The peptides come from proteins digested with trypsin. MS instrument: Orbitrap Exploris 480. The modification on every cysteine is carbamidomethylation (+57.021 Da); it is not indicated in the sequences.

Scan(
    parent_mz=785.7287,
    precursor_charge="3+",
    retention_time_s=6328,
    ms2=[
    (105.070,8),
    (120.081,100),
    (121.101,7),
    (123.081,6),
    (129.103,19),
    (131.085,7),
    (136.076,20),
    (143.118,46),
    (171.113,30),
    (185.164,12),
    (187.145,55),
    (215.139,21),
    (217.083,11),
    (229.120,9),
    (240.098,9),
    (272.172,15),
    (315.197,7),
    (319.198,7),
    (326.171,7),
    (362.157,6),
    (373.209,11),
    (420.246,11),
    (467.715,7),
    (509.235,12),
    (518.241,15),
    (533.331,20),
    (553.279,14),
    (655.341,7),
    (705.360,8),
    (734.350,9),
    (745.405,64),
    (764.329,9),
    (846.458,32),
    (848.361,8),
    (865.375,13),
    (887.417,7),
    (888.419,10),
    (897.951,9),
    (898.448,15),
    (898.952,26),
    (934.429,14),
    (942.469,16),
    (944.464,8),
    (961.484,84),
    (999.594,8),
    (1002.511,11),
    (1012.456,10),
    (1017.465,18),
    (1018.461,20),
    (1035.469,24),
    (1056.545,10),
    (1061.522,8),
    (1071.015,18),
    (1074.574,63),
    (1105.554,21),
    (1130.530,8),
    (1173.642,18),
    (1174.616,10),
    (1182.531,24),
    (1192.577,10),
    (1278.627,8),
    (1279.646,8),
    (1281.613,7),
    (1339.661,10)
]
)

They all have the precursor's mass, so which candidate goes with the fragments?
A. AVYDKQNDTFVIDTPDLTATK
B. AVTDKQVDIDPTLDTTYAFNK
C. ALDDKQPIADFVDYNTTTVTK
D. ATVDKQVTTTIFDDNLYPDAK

A, AVYDKQNDTFVIDTPDLTATK. Matched b and y fragment ions: 16 for A, 1 for B, 0 for C and 0 for D.

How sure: very strong
Identified fragments: 319.198: y3+, 420.246: y4+, 533.331: y5+, 745.405: y7+, 373.209: y7++, 846.458: y8+, 961.484: y9+, 1074.574: y10+, 1173.642: y11+, 171.113: b2+, 705.360: b6+, 934.429: b8+, 467.715: b8++, 1035.469: b9+, 518.241: b9++, 1281.613: b11+, 129.103: y1-H2O+, 944.464: y9-NH3+, 1002.511: y18-H2O++, 1017.465: b9-H2O+, 1018.461: b9-NH3+, 509.235: b9-H2O++, 143.118: a2+, 187.145: int(LT-CO), 215.139: int(LT), 217.083: int(DT), 229.120: int(ID), 326.171: int(PDL), 120.081: immonium F, 136.076: immonium Y